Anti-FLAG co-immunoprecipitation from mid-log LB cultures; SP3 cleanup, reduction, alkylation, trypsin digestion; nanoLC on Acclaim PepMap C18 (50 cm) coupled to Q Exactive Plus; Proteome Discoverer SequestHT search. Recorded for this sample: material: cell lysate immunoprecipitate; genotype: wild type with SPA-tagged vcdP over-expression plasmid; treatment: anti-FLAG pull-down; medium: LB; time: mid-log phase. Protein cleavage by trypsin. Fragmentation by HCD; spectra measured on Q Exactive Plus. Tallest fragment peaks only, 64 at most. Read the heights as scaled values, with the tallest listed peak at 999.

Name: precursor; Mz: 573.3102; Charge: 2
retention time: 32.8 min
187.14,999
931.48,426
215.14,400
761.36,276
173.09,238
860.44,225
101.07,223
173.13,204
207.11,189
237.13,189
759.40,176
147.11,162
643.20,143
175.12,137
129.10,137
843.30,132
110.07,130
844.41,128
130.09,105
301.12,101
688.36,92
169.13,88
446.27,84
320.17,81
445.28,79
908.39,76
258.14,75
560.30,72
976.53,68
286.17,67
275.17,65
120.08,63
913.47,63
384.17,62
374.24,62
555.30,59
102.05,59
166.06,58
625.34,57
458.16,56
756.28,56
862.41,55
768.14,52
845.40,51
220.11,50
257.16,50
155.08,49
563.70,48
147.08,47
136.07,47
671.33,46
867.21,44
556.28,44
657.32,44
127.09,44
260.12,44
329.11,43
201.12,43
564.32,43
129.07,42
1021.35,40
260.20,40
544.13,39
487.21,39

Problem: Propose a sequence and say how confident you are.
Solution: TLATAQDAVQK
Assignment confidence: very high, 99%
Alternatives: nothing close

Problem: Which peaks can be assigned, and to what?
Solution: imm Q 101.07 | y(1)-18 129.10 | y(1)-17 130.09 | y(1) 147.11 | internal AT-18 155.08 | internal AT 173.09 | a(2) 187.14 | b(2) 215.14 | y(2)-18 257.16 | y(2)-17 258.14 | y(2) 275.17 | b(3) 286.17 | y(3) 374.24 | y(4) 445.28 | y(5) 560.30 | y(6)-17 671.33 | y(6) 688.36 | y(7) 759.40 | y(8) 860.44 | y(9)-18 913.47 | y(9) 931.48

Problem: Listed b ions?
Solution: b2 and b3.

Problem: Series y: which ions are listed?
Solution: y1, y2, y3, y4, y5, y6, y7, y8 and y9.

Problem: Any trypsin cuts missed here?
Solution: Zero.

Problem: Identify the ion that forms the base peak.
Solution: m/z 187.14 is identified as a(2), representing the first 2 residues (TL), charge 1+, minus CO.